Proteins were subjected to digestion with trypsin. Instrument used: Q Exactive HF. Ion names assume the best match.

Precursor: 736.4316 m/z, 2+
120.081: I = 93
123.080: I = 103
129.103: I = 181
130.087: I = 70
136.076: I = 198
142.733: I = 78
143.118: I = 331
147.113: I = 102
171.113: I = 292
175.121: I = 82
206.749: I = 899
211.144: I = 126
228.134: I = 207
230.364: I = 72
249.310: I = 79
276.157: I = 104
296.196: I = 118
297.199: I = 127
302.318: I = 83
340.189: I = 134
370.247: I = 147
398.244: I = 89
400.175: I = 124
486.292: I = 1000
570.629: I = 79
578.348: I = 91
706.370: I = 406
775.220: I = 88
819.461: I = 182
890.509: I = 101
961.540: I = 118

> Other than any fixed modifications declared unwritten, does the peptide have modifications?
No, none.

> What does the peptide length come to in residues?
Peptide length = 15 residues.

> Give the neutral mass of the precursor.
Mass (neutral) 1470.849 Da, computed as (m/z − 1.00728) × 2.

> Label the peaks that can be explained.
129.103: y1-H2O
130.087: y1-NH3
136.076: Imm-Y
143.118: a2
147.113: y1
171.113: b2
211.144: internal-PL
228.134: internal-IGG
276.157: y2
340.189: internal-PLE
370.247: a5
398.244: b5
486.292: y4
706.370: y6
819.461: y7
890.509: y8
961.540: y9

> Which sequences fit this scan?
GIIGGLAAIGYPLEK
Estimated confidence: 0.99